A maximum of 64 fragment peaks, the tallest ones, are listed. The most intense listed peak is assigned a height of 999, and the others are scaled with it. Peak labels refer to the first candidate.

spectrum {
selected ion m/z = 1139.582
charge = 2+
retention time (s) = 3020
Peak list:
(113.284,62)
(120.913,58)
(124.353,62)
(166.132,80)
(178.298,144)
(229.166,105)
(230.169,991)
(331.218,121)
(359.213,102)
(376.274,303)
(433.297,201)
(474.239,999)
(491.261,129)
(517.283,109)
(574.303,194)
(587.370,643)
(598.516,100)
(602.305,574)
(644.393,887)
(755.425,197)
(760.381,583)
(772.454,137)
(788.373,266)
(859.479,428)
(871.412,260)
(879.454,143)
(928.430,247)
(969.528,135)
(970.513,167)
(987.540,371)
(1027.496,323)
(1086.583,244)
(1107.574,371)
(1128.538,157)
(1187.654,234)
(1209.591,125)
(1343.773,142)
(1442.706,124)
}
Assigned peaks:
- y1 +K(+229.16), 376.27
- y2 +G, 433.30
- y4 +PG, 587.37
- y5 +G, 644.39
- y6 +Q, 772.45
- y7 +S, 859.48
- y8 +Q, 987.54
- y10 +TV, 1187.65
- b1 +(+229.16)-E, 359.21
- b2 +D, 474.24
- b3 +Q, 602.31
- b4 +W, 788.37
- y6-NH3, 755.43
- y8-H2O, 969.53
- y8-NH3, 970.51
- b5-CH4SO, 871.41
- b6-CH4SO, 928.43
- b7-CH4SO, 1027.50
- b11-CH4SO, 1442.71
- a1, 331.22
- a3, 574.30
- a4, 760.38
- parent-CH4SO++, 1107.57
- tag ion, 230.17
Match: (+229.16)-EDQWM(+15.99)GVTVQSQGPGGK(+229.16) [0.99]
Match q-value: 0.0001; Measured neutral mass: 2277.149 Da

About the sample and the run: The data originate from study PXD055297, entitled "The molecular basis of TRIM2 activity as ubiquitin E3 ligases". The study's record names Homo sapiens and Mus musculus. Conditions of this sample: method: TMT isobaric labelling, high pH reversed-phase fractionation, nanoLC-MS/MS DDA; fraction: fraction 11. The protein sample was treated with trypsin for digestion. The spectra were recorded with HCD fragmentation.